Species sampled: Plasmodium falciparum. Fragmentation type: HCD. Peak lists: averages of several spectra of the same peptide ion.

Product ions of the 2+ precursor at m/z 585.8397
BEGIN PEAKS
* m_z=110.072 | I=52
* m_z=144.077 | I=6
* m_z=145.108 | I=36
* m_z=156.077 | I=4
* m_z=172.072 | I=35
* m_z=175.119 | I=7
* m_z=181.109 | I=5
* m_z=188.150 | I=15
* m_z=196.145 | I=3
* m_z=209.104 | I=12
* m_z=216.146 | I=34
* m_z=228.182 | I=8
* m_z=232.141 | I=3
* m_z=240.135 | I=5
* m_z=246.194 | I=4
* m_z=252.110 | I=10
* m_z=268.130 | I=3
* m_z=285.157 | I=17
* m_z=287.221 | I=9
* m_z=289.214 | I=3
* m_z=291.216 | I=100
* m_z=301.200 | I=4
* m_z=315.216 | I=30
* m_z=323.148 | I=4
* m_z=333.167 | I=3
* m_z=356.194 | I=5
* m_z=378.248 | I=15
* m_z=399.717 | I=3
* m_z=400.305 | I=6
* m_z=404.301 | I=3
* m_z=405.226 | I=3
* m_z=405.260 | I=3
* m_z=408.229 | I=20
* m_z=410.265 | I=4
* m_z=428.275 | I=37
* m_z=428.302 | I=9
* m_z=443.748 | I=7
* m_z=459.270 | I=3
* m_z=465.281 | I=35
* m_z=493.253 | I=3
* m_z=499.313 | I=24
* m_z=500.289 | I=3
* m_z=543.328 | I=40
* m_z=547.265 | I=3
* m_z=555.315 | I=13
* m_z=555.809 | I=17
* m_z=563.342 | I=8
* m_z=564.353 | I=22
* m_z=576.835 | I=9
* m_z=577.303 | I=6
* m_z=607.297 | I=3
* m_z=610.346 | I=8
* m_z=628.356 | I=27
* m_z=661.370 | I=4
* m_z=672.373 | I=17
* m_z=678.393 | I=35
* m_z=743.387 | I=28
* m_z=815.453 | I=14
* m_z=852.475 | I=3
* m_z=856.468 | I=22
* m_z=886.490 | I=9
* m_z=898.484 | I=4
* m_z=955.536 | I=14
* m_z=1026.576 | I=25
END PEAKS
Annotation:
* 110.07 = immonium H
* 145.11 = intact tag
* 181.11 = int AH-CO
* 188.15 = a1
* 209.10 = int AH
* 216.15 = b1
* 287.22 = a2
* 291.22 = y1
* 315.22 = b2
* 400.31 = a3
* 410.27 = y2-H2O
* 428.28 = y2
* 428.30 = b3
* 499.31 = y3
* 543.33 = b4
* 576.84 = precursor-H2O^2
* 610.35 = y4-H2O
* 628.36 = y4
* 672.37 = b5
* 856.47 = y6
* 955.54 = y7
Leading candidate: (itraq4)-AVLDEAHK(itraq4) 0.99
Molecular formula: C46[13C]6H87N13[15N]2O15; Calculated mass: 1169.6648 Da; Share of listed intensity explained: 55%; Bond coverage: 7 of 7; Residues whose order the peaks leave open: none